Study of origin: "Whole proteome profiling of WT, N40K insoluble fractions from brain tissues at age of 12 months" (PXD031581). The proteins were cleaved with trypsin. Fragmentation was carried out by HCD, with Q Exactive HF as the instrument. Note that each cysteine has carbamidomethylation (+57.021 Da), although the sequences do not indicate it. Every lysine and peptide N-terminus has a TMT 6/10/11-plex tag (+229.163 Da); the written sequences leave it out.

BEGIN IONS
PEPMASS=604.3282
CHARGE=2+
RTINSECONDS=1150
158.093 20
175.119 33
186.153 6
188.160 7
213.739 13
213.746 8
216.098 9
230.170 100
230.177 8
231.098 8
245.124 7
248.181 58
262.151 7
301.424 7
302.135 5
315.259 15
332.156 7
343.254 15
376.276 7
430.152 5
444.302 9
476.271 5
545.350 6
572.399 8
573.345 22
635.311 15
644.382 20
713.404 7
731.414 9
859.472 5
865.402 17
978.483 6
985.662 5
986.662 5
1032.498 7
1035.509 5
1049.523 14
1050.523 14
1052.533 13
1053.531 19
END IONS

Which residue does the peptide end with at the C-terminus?
Arginine (R)

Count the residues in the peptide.
9 residues.

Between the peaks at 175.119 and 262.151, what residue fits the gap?
The gap amounts to 87.032; the matching residue is serine (S) at residue mass 87.032.

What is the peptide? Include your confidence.
1. ITEASQSSR - 0.99

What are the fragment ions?
158.093 y(1)-NH3; 175.119 y(1); 230.170 intact tag; 245.124 y(2)-NH3; 262.151 y(2); 302.135 internal TEA; 315.259 a(1); 332.156 y(3)-NH3; 343.254 b(1); 444.302 b(2); 545.350 a(3); 573.345 b(3); 635.311 y(6); 644.382 b(4); 713.404 b(5)-H2O; 731.414 b(5); 859.472 b(6); 865.402 y(8)

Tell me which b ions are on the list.
b1, b2, b3, b4, b5 and b6.

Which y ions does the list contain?
y1, y2, y6 and y8.